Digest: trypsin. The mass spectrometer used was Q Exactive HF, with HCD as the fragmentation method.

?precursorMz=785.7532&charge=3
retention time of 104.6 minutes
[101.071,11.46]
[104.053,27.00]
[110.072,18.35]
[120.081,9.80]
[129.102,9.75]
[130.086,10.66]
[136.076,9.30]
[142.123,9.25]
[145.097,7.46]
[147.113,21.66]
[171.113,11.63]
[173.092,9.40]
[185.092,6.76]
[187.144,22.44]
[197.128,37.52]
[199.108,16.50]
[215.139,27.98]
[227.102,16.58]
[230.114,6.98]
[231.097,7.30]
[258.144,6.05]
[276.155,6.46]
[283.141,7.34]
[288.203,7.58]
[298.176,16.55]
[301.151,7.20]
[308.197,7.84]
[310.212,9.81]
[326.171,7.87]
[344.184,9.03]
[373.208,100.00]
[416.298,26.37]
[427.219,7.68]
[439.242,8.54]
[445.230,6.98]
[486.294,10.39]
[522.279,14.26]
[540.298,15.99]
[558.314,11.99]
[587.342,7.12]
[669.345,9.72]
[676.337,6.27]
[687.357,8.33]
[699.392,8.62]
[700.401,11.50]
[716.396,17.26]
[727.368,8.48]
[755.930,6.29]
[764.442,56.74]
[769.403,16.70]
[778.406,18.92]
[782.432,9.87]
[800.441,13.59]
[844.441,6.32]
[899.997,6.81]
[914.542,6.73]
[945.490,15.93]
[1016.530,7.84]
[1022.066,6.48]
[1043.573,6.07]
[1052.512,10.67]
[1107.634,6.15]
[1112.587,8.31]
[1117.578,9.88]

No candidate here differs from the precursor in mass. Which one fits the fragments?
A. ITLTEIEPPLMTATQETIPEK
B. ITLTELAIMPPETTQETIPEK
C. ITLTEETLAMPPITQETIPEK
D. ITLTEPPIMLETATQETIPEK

Answer: A (ITLTEIEPPLMTATQETIPEK).

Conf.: 95%
Explained peaks: 101.071: immonium Q, 104.053: immonium M, 129.102: y1-18, 130.086: y1-17, 145.097: int. TA-28, 147.113: y1, 173.092: int. TA, 187.144: a2, 197.128: b2-18, 199.108: int. EP-28, 215.139: b2, 227.102: int. EP, 230.114: int. TQ, 231.097: int. TE, 258.144: y2-18, 276.155: y2, 283.141: int. ATQ-18, 301.151: int. ATQ, 308.197: int. PPL, 310.212: b3-18, 326.171: int. LTE-18, 344.184: int. LTE, 373.208: y3, 445.230: int. TLTE, 486.294: y4, 540.298: b5-18, 558.314: b5, 587.342: y5, 769.403: y14-18^2+, 778.406: y14^2+, 782.432: b7-18, 800.441: b7, 844.441: y7, 945.490: y8, 1016.530: y9, 1107.634: b10, 1112.587: y20-18^2+, 1117.578: y10